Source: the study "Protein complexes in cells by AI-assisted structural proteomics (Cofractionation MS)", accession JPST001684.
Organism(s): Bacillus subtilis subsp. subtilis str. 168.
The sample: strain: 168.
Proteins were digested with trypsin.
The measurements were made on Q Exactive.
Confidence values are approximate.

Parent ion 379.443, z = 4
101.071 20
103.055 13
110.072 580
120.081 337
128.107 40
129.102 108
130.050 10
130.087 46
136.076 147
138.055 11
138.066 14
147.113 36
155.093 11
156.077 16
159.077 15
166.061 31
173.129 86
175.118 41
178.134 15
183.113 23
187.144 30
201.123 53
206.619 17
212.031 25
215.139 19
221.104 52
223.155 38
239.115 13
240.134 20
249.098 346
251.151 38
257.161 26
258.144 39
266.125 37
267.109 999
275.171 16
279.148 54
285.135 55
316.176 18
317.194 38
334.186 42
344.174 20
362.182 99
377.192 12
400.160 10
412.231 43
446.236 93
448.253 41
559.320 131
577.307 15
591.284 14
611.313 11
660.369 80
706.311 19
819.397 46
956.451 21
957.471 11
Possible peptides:
- HLDRGYVDFHQK (confidence 90%)
Share of listed intensity explained: 36% | Backbone bonds with an ion: 5 of 11 | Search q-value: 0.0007 | From protein: UDP-N-acetylglucosamine 1-carboxyvinyltransferase 1 (murAA, P70965) | Species: Bacillus subtilis | Observed mass: 1513.743 Da | Residues the ladder does not order: H1-L2, D3-D8
Annotated peaks:
imm(Q) 101.071
imm(H) 110.072
imm(F) 120.081
y1-H2O 129.102
y1-NH3 130.087
imm(Y) 136.076
y1 147.113
y3(2+) 206.619
a2 223.155
b2 251.151
y2-H2O 257.161
y2-NH3 258.144
y2 275.171
RGY internal 377.192
DFH internal 400.160
y3 412.231
b8 956.451